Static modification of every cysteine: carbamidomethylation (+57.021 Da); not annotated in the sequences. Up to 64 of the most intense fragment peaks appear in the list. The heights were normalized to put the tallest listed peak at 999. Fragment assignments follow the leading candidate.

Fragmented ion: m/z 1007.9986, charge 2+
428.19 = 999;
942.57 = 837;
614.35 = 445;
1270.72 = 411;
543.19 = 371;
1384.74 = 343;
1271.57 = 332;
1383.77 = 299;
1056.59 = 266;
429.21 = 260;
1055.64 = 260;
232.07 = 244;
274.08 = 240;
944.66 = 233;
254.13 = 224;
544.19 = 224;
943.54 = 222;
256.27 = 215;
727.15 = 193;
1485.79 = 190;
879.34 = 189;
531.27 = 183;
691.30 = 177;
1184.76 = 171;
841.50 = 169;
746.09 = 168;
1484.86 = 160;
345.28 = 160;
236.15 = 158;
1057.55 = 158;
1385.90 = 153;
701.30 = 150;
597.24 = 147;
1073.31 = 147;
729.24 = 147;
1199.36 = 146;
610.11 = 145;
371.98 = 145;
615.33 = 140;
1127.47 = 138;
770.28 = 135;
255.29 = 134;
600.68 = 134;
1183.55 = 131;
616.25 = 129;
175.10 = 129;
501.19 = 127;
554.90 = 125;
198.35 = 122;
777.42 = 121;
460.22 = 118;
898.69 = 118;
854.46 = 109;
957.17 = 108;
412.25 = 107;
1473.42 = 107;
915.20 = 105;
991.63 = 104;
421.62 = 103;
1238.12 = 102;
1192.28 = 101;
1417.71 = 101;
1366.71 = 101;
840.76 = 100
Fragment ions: 175.10 [y1] | 232.07 [y2] | 274.08 [b2] | 345.28 [b3] | 428.19 [y4] | 429.21 [y4 isotope] | 460.22 [b4] | 531.27 [b5] | 543.19 [y5] | 614.35 [b6-H2O] | 615.33 [b6-H2O isotope] | 841.50 [y8] | 942.57 [y9] | 943.54 [y9 isotope] | 1055.64 [y10] | 1056.59 [b10-NH3] | 1057.55 [b10-NH3 isotope] | 1183.55 [y11] | 1270.72 [y12] | 1271.57 [y12 isotope] | 1366.71 [y13-NH3] | 1383.77 [y13] | 1484.86 [y14]
Leading candidate: (ac)-ACADATLSQITANIDPVGR (prob. 0.85)
Modifications: acetylation on the N-terminus; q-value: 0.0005; Neutral mass: 2013.983 Da; Order taken from the database: A1-C2, A12-I14, P16-V17

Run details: The biological material was derived from Danio rerio. Recorded for this sample: material: extracellular vesicles. Proteins were digested with trypsin. MS/MS on LTQ Orbitrap, fragmentation by HCD. Fragments were measured at unit resolution, so match them within 0.5 m/z.